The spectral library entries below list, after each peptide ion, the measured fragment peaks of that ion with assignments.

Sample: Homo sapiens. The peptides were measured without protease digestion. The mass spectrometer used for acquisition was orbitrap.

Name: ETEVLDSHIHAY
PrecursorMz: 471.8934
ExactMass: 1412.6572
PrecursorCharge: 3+
mz_array: [102.054, 107.050, 110.072, 120.081, 129.102, 130.049, 130.065, 132.102, 136.076, 140.070, 141.102, 143.082, 157.133, 158.081, 159.113, 165.054, 167.082, 169.061, 169.097, 177.033, 182.081, 183.113, 185.092, 185.164, 186.124, 187.107, 195.076, 201.123, 203.102, 203.138, 209.102, 213.086, 220.263, 226.155, 229.118, 229.155, 231.098, 239.105, 251.149, 253.118, 296.125, 320.666, 321.189, 324.117, 331.164, 335.122, 338.181, 339.112, 340.124, 342.129, 352.178, 361.699, 364.181, 369.250, 370.707, 381.799, 387.699, 390.177, 414.750, 453.211, 454.747, 503.264, 527.770, 536.275, 538.294, 546.276, 556.282, 559.309, 583.287, 590.270, 608.327, 627.319, 640.319, 641.377, 644.411, 661.301, 663.301, 664.335, 667.297, 669.367, 672.399, 685.455, 698.359, 703.350, 712.408, 713.428, 724.408, 727.348, 731.438, 735.379, 740.404, 743.441, 773.438, 774.408, 783.442, 811.441, 842.373, 870.486, 955.461, 1144.448]
intensity_array: [26, 3, 21, 43, 25, 3, 10, 51, 34, 30, 6, 3, 9, 3, 23, 9, 4, 3, 6, 4, 20, 16, 19, 8, 3, 3, 12, 15, 8, 31, 4, 12, 4, 8, 9, 14, 4, 3, 3, 9, 3, 3, 3, 5, 8, 3, 4, 13, 3, 6, 4, 3, 12, 4, 4, 4, 4, 15, 10, 5, 3, 4, 9, 4, 4, 3, 4, 35, 3, 8, 5, 20, 3, 3, 5, 3, 3, 3, 3, 22, 4, 4, 4, 7, 52, 11, 3, 19, 13, 8, 100, 14, 5, 5, 28, 65, 41, 9, 32, 3]
annotation: ["a(1)", null, "Imm-H", null, null, null, null, null, "Imm-Y", null, null, null, null, null, null, null, null, null, null, null, "y(1)", null, null, null, null, null, null, null, "a(2)", null, null, "b(2)-H2O", null, null, null, null, "b(2)", null, null, "y(2)", null, "y(5)++", null, null, null, null, "SHI internal", null, "DSH internal", "b(3)-H2O", null, null, "y(6)++", null, null, null, null, "y(3)", null, "LDSH internal", null, "y(4)", "y(9)++", null, null, null, null, null, "y(10)-H2O++", null, null, null, "y(5)", null, null, null, null, null, null, null, null, null, null, null, null, null, null, "y(6)", null, null, null, null, null, null, null, null, "y(7)", null, "y(8)", null]
Estimated confidence: firm, 99%

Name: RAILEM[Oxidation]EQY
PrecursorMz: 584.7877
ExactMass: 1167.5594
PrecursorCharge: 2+
mz_array: [84.045, 84.082, 86.097, 91.055, 101.071, 102.055, 107.049, 110.072, 112.087, 120.081, 129.066, 129.102, 136.076, 147.044, 147.076, 165.055, 166.086, 173.129, 182.081, 195.076, 199.180, 213.086, 218.775, 227.176, 228.145, 237.091, 239.104, 240.098, 242.186, 247.108, 249.090, 251.103, 253.120, 258.108, 259.074, 265.119, 267.134, 277.086, 283.212, 285.098, 292.129, 292.179, 293.112, 299.139, 310.140, 313.234, 324.118, 326.127, 329.115, 339.202, 341.143, 341.229, 358.140, 372.159, 384.227, 388.116, 389.216, 390.169, 404.144, 406.733, 422.158, 426.318, 430.221, 431.118, 453.247, 453.739, 454.314, 519.216, 533.171, 535.771, 555.361, 569.192, 638.396, 666.393, 706.311, 712.369, 712.390, 728.359, 730.391, 746.264, 767.444, 777.394, 795.434, 813.446, 827.366, 831.437, 832.430, 841.408, 859.431, 895.495, 903.459, 923.480, 940.422, 941.435, 959.497, 960.486, 987.489, 1054.492, 1069.535, 1087.545]
intensity_array: [31, 23, 70, 2, 20, 28, 4, 20, 2, 17, 14, 34, 97, 3, 6, 27, 7, 4, 58, 6, 14, 5, 7, 6, 4, 4, 4, 16, 3, 9, 2, 2, 3, 5, 16, 3, 3, 29, 5, 15, 22, 3, 29, 7, 4, 12, 3, 5, 2, 4, 3, 34, 3, 3, 4, 5, 3, 9, 16, 10, 7, 18, 3, 7, 7, 3, 78, 2, 3, 3, 19, 2, 14, 20, 5, 3, 3, 8, 100, 2, 22, 4, 68, 3, 4, 18, 3, 4, 43, 8, 4, 42, 3, 11, 6, 4, 33, 2, 22, 24]
annotation: ["Imm-E-H2O", null, "Imm-L/I", null, "Imm-Q", "Imm-E", null, null, "Imm-R-NH3", null, null, null, "Imm-Y", null, null, null, null, null, "y(1)", null, "IL-CO internal", null, null, "IL internal", "b(2)", null, null, "EQ-H2O internal", null, null, "EM[Oxidation]-CO internal", null, null, "EQ internal", "EM[Oxidation]-H2O internal", null, null, "EM[Oxidation] internal", null, null, "y(2)-H2O", "b(5)++", "y(2)-NH3", null, "y(2)", "a(3)", null, null, null, null, null, "b(3)", null, "LEM[Oxidation]-H2O internal", null, null, null, "LEM[Oxidation] internal", null, null, "y(3)-NH3", "a(4)", "b(7)++", null, null, null, "b(4)", null, null, null, null, "y(4)-NH3", null, "b(6)-CH4SO", null, null, "b(6)-H2O", null, "b(6)", null, null, null, "b(7)-CH4SO", null, null, "a(7)", null, null, "b(7)", null, null, null, null, "y(7)", "a(8)", null, "b(8)", null, null, null]
Estimated confidence: firm, 99%